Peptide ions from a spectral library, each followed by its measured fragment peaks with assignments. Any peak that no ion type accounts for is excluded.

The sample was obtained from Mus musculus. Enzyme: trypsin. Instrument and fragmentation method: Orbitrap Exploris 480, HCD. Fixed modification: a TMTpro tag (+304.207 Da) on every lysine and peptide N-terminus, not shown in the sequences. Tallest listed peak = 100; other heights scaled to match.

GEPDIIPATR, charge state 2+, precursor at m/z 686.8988
141.103 9 int(PA-28)
158.094 17 y1-17
169.099 7 int(PA)
175.120 99 y1
213.089 9 int(PD)
259.142 13 y2-17
276.170 9 y2
305.218 22 intact tag
326.174 11 int(PDI)
362.239 12 b1
427.234 40 y4-17
444.260 28 y4
463.289 12 a2
491.284 34 b2
557.344 10 y5
670.430 100 y6
703.364 71 b4
785.457 9 y7
788.453 9 a5
816.449 36 b5
882.513 72 y8
929.537 18 b6
Estimated confidence: confident

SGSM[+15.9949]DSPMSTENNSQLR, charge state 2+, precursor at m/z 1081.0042
175.120 26 y1
305.217 8 intact tag
364.255 5 a1
392.250 16 b1
416.265 5 y3
449.272 5 b2
503.298 5 y4
508.310 5 a3
536.305 9 b3
617.341 7 y5
731.388 15 y6
734.371 12 b5-64
798.371 6 b5
821.405 5 b6-64
860.430 8 y7
961.477 12 y8
1048.511 8 y9
1049.006 100 precursor-64(2+)
1071.998 6 precursor-18(2+)
1259.579 4 y11-17
1276.606 17 y11
1346.618 5 y12-17
1363.639 33 y12
1366.628 4 b11-64
1478.671 8 y13
1705.765 8 y16-64
Estimated confidence: probable

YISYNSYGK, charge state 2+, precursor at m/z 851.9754
136.077 17 Imm-Y
305.216 47 intact tag
365.149 6 int(SYN)
440.286 36 a1
451.324 29 y1
468.282 100 b1
508.346 66 y2
553.372 12 a2
581.367 51 b2
640.405 5 a3
650.389 8 b3-18
668.400 38 b3
671.410 31 y3
758.443 22 y4
803.470 11 a4
813.455 11 b4-18
831.466 16 b4
843.464 7 precursor-17(2+)
855.460 4 y5-17
872.488 30 y5
917.514 7 a5
945.508 34 b5
1004.546 5 a6
1014.531 7 b6-18
1032.543 22 b6
1035.553 23 y6
1122.585 28 y7
1167.612 8 a7
1177.593 7 b7-18
1195.603 13 b7
1235.673 19 y8
1252.628 10 b8
Estimated confidence: confident